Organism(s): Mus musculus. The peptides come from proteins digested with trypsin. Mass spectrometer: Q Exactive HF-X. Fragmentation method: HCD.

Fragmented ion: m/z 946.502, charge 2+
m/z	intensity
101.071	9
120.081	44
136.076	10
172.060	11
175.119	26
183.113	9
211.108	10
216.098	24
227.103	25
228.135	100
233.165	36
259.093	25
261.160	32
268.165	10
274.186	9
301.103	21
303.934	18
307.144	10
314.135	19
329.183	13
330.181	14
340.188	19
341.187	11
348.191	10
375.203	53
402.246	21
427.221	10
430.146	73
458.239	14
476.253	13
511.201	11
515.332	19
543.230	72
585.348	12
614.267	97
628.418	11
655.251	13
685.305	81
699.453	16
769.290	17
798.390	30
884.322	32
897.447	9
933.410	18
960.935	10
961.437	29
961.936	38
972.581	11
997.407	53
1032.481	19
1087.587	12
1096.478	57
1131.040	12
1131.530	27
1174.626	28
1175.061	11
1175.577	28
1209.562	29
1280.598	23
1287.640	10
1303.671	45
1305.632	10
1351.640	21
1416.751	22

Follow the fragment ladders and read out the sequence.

The precursor sits at m/z 946.502 with charge 2+, so the neutral mass is 1890.989 Da.

For the y series, read from the C-terminus and start from water plus a proton (19.018):
y1 175.119: +156.101 = R
y2 274.186: +99.067 = V
y3 402.246: +128.060 = Q
y4 515.332: +113.086 = L/I
y5 628.418: +113.086 = L/I
y6 699.453: +71.035 = A
y8 972.581: +273.128 = tentatively C(+57.02) + L/I, or S + W, order unknown
y10 1174.626: +202.045 = tentatively D + S, order unknown
y11 1303.671: +129.045 = E
y12 1416.751: +113.080 = L/I
From the last y ion to the whole peptide (MH+): 475.25 = an open gap

Here is the b series, read from the N-terminus and starting from a proton (1.007):
b2 261.160: +260.153 = tentatively F + L/I, order unknown
b3 348.191: +87.031 = S
b4 476.253: +128.062 = Q

These singly charged ions give only part of the sequence: {260.153}SQLE{202.045}{273.128}ALLQVR. I and L are not distinguished.

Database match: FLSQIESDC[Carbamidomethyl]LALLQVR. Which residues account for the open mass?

- FL: calculated 260.152, observed 260.153
- SD: calculated 202.059, observed 202.045
- C[Carbamidomethyl]L: calculated 273.115, observed 273.128
The whole peptide comes to 1890.987 Da, against 1890.989 measured.

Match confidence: firm
Marked peaks: 175.119 y1; 274.186 y2; 402.246 y3; 515.332 y4; 628.418 y5; 699.453 y6; 972.581 y8; 1087.587 y9; 1174.626 y10; 1303.671 y11; 1416.751 y12; 261.160 b2; 348.191 b3; 476.253 b4; 330.181 b3-H2O; 458.239 b4-H2O; 233.165 a2; 329.183 internal-LSQ; 101.071 immonium Q; 120.081 immonium F